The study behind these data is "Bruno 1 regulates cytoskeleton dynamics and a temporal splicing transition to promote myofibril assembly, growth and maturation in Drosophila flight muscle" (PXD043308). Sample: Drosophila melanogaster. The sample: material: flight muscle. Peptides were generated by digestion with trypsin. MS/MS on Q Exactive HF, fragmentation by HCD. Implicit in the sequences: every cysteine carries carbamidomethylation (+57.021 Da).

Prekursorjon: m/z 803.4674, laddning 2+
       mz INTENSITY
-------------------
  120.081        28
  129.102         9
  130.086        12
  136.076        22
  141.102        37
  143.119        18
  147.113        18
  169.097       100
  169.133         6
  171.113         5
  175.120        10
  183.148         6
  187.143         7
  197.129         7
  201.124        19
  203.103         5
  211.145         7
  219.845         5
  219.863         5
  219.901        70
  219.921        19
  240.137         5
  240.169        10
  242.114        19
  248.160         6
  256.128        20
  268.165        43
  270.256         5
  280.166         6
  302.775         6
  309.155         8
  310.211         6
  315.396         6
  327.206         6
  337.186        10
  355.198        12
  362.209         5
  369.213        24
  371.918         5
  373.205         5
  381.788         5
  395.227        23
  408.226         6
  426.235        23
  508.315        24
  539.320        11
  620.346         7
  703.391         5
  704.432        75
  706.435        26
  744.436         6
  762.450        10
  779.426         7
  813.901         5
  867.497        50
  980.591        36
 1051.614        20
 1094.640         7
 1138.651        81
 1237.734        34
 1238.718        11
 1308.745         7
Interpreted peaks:
120.081,immonium F
129.102,y1-H2O
130.086,y1-NH3
136.076,immonium Y
141.102,PA-CO internal
143.119,AV-CO internal
147.113,y1
169.097,PA internal
169.133,PV-CO internal
171.113,AV internal
197.129,PV internal
201.124,b2
248.160,y2
256.128,SPA internal
268.165,PAV internal
280.166,b3-H2O
310.211,PVL internal
355.198,SPAV internal
362.209,LFT internal
369.213,b4
395.227,y3
426.235,PAVSA internal
508.315,y4
539.320,PAVSAI internal
704.432,y6
867.497,y7
980.591,y8
1051.614,y9
1138.651,y10
1237.734,y11
1308.745,y12
Peptide candidates:
1. LSPAVSAIYPVLFTK (99%)
Modifications: none; Mass error: +1.5 ppm; Matched intensity: 71%; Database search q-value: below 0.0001; Residues whose order the peaks leave open: L1-S2, P10-V11